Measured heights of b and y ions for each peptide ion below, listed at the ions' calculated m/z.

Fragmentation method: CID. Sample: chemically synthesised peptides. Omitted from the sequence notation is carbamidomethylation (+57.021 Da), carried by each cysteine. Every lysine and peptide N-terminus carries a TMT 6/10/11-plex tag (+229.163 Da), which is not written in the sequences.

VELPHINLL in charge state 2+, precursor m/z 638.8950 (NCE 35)
403.242   23 [b5^2] / 458.281   4 [b2] / 459.784   10 [b6^2] / 472.313   1 [y4]
516.806   45 [b7^2] / 571.365   11 [b3] / 573.348   100 [b8^2] / 668.418   3 [b4]
706.425   4 [y6] / 805.477   12 [b5] / 819.509   2 [y7] / 918.561   9 [b6]

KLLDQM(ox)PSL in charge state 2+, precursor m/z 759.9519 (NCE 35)
316.187   19 [y3] / 464.815   50 [b4^2] / 528.845   19 [b5^2] / 587.428   12 [b1]
591.281   6 [y5] / 602.362   100 [b6^2] / 694.405   38 [b8^2] / 813.596   12 [b3]
928.623   56 [b4] / 1056.682   12 [b5] / 1203.717   25 [b6]

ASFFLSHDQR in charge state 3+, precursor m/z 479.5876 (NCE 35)
175.119   2 [y1] / 278.135   7 [y4^2] / 303.178   81 [y2] / 321.651   12 [y5^2]
378.193   6 [y6^2] / 388.239   1 [b2] / 418.204   11 [y3] / 451.728   4 [y7^2]
510.279   1 [b7^2] / 535.308   16 [b3] / 555.263   15 [y4] / 567.793   100 [b8^2]
568.778   74 [y9^2] / 631.822   5 [b9^2] / 642.295   26 [y5] / 682.376   35 [b4]
755.379   4 [y6] / 795.460   10 [b5] / 882.492   7 [b6]

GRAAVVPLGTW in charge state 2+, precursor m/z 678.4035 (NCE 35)
205.097   4 [y1] / 306.145   6 [y2] / 342.721   3 [b5^2] / 363.166   3 [y3]
392.256   10 [b6^2] / 440.782   18 [b7^2] / 443.293   3 [b2] / 476.250   1 [y4]
497.324   22 [b8^2] / 514.330   1 [b3] / 525.835   31 [b9^2] / 535.311   2 [y10^2]
573.303   58 [y5] / 576.359   76 [b10^2] / 585.367   33 [b4] / 672.372   4 [y6]
684.435   14 [b5] / 783.504   100 [b6] / 993.641   17 [b8] / 1050.662   16 [b9]
1151.710   7 [b10]

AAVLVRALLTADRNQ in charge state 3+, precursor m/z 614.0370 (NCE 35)
261.119   1 [y2] / 301.207   3 [b1] / 372.244   5 [b2] / 417.220   23 [y3]
420.287   19 [b6^2] / 455.805   3 [b7^2] / 471.313   8 [b3] / 512.347   9 [b8^2]
532.247   3 [y4] / 568.889   13 [b9^2] / 579.323   2 [y10^2] / 584.397   18 [b4]
603.284   9 [y5] / 619.413   4 [b10^2] / 654.932   12 [b11^2] / 683.465   8 [b5]
685.399   3 [y12^2] / 704.332   15 [y6] / 712.445   100 [b12^2] / 734.933   5 [y13^2]
770.452   12 [y14^2] / 790.496   3 [b13^2] / 817.416   12 [y7] / 839.566   10 [b6]
930.500   5 [y8] / 1001.537   10 [y9]

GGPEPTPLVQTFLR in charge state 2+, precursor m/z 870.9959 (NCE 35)
287.192   7 [b1] / 288.203   1 [y2] / 344.213   14 [b2] / 435.271   2 [y3]
438.769   2 [y7^2] / 441.266   5 [b3] / 487.295   2 [y8^2] / 536.319   5 [y4]
537.819   1 [y9^2] / 570.308   74 [b4] / 586.345   2 [y10^2] / 664.378   11 [y5]
667.361   3 [b5] / 727.904   1 [y13^2] / 763.446   6 [y6] / 768.409   30 [b6]
876.530   1 [y7] / 973.583   32 [y8] / 978.546   18 [b8] / 1074.631   4 [y9]
1077.614   22 [b9] / 1171.683   100 [y10] / 1205.673   11 [b10] / 1300.726   3 [y11]
1306.720   4 [b11] / 1397.779   19 [y12] / 1453.789   6 [b12] / 1454.800   17 [y13]
1566.873   14 [b13]

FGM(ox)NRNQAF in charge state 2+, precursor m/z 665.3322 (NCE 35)
377.239   50 [b1] / 426.223   17 [b5^2] / 434.260   33 [b2] / 483.245   33 [b6^2]
547.274   100 [b7^2] / 582.793   100 [b8^2] / 749.369   17 [y6] / 953.426   33 [y8]

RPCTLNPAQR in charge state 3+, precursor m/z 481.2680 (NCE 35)
175.119   32 [y1] / 193.639   3 [b1^2] / 236.137   10 [y4^2] / 242.166   3 [b2^2]
303.178   8 [y2] / 322.181   4 [b3^2] / 349.701   2 [y6^2] / 372.705   14 [b4^2]
374.215   11 [y3] / 386.271   10 [b1] / 400.225   9 [y7^2] / 429.247   21 [b5^2]
471.267   100 [y4] / 486.268   35 [b6^2] / 528.766   10 [y9^2] / 534.795   33 [b7^2]
570.313   83 [b8^2] / 585.310   31 [y5] / 634.343   69 [b9^2] / 643.355   50 [b3]
698.394   17 [y6] / 744.402   2 [b4] / 799.442   5 [y7] / 857.486   3 [b5]
971.529   5 [b6] / 1056.526   3 [y9] / 1139.619   3 [b8]

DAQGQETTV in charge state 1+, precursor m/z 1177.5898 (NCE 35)
345.197   8 [b1] / 416.234   10 [b2] / 544.293   36 [b3] / 601.314   18 [b4]
729.373   53 [b5] / 762.363   2 [y7] / 833.400   8 [y8] / 858.415   100 [b6]
959.463   72 [b7] / 1060.511   60 [b8]

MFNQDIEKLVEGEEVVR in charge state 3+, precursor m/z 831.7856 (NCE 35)
344.685   4 [y6^2] / 361.211   9 [b1] / 373.256   6 [y3] / 458.740   1 [y8^2]
502.298   14 [y4] / 508.279   5 [b2] / 515.282   1 [y9^2] / 622.322   8 [b3]
631.341   4 [y5] / 688.362   41 [y6] / 693.911   21 [y10^2] / 732.900   41 [b8^2]
750.381   12 [b4] / 758.433   29 [y11^2] / 789.442   31 [b9^2] / 814.975   100 [y12^2]
817.405   22 [y7] / 838.976   15 [b10^2] / 865.408   56 [b5] / 872.488   4 [y13^2]
903.497   50 [b11^2] / 916.473   18 [y8] / 932.008   13 [b12^2] / 936.517   6 [y14^2]
978.492   5 [b6] / 993.539   12 [y15^2] / 996.529   28 [b13^2] / 1029.557   10 [y9]
1061.051   47 [b14^2] / 1067.073   31 [y16^2] / 1107.534   10 [b7] / 1110.585   27 [b15^2]
1160.119   26 [b16^2] / 1386.815   3 [y10] / 1515.858   1 [y11]

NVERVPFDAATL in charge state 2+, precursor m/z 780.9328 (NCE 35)
344.213   2 [b1] / 443.282   2 [b2] / 536.311   2 [b7^2] / 572.324   4 [b3]
593.825   100 [b8^2] / 629.343   14 [b9^2] / 664.862   26 [b10^2] / 715.385   21 [b11^2]
728.425   3 [b4] / 734.372   3 [y7] / 827.494   4 [b5] / 989.541   3 [y9]
1118.584   1 [y10] / 1186.642   1 [b8] / 1217.652   1 [y11] / 1328.716   2 [b10]